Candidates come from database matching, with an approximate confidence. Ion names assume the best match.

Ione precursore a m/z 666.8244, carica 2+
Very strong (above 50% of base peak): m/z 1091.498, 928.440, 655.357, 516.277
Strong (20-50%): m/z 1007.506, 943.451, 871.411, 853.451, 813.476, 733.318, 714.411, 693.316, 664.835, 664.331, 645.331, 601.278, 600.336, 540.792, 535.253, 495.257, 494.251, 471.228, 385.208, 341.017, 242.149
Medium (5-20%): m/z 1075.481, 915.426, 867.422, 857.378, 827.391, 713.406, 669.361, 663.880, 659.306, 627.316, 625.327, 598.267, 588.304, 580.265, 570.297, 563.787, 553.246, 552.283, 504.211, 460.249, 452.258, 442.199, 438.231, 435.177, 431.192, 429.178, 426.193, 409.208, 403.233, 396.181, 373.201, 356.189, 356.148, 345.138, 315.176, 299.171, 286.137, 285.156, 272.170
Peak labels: y5 516.28 | y6 645.33 | y8 871.41 | y9 928.44 | y10 1091.50 | b2 242.15 | y6-H2O 627.32 | y11-H2O++ 601.28 | int PEE 356.15
Best hit: IQYGPEEPNSAK (0.90)
PTMs: none
Formula: C58H89N15O21
Theoretical neutral mass: 1331.6357 Da
Precursor mass error: -1.1 ppm
Share of listed intensity explained: 26%
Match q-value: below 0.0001
Precursor neutral mass: 1331.634 Da

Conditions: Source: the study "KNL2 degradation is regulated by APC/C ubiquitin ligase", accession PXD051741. Material from Arabidopsis thaliana was analysed. Sample conditions: extract: IgG bead affinity purification, in-gel tryptic digest. For digestion, trypsin was used. Acquired on maXis.